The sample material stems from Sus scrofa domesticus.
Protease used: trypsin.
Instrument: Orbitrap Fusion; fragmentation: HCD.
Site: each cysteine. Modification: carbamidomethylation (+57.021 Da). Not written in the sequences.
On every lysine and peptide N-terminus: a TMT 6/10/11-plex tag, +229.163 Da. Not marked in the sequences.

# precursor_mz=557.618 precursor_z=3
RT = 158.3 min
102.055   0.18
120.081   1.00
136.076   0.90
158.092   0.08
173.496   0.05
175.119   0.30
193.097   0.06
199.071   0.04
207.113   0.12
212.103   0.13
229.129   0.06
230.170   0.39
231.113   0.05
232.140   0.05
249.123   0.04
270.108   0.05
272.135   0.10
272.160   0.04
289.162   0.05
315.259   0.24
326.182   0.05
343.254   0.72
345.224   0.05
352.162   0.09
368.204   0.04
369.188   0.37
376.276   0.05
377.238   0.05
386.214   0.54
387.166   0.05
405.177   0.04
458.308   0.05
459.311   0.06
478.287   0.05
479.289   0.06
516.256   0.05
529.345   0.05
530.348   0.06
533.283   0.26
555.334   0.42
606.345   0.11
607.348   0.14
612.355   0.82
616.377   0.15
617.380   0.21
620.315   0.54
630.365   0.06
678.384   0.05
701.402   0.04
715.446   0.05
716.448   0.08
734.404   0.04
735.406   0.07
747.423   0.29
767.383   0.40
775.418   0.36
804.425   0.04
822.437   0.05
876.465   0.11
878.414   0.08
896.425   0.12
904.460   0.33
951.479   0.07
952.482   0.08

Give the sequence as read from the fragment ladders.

The precursor at m/z 557.618, charge 3+, has a neutral mass of 1669.832 Da.

From the C-terminus, the y series, with water plus one proton (19.018) as its origin:
y1 175.119: +156.101 = R
y2 289.162: +114.043 = N
y3 386.214: +97.052 = P
y4 533.283: +147.069 = F
y5 620.315: +87.032 = S
y6 767.383: +147.068 = F
y7 896.425: +129.042 = E
End of the y ladder to MH+: 774.41 = a stretch that the mass alone does not identify

With a proton (1.007) as the starting point, the b ladder from the N-terminus reads:
b1 343.254: +342.247 = L/I with the terminal +229.16
b3 555.334: +212.080 = a gap (could be D + P, in either order)
b4 612.355: +57.021 = G
b5 775.418: +163.063 = Y
b6 904.460: +129.042 = E

What the steps support is L<gap 212.080>GYEFSFPNR; they leave the rest open. Read L as L or I.

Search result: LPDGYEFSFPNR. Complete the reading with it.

- PD: calculated 212.080, observed 212.080
Its calculated mass is 1669.830 Da, and the precursor gives 1669.832.

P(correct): 0.99
Interpreted peaks: 102.055 [E immonium], 120.081 [F immonium], 136.076 [Y immonium], 158.092 [y1-NH3], 175.119 [y1], 212.103 [int PN], 230.170 [whole tag], 270.108 [int PDG], 272.135 [y2-NH3], 289.162 [y2], 315.259 [a1], 343.254 [b1], 368.204 [y3-H2O], 369.188 [y3-NH3], 386.214 [y3], 516.256 [y4-NH3], 533.283 [y4], 555.334 [b3], 612.355 [b4], 620.315 [y5], 747.423 [a5], 767.383 [y6], 775.418 [b5], 876.465 [a6], 878.414 [y7-H2O], 896.425 [y7], 904.460 [b6]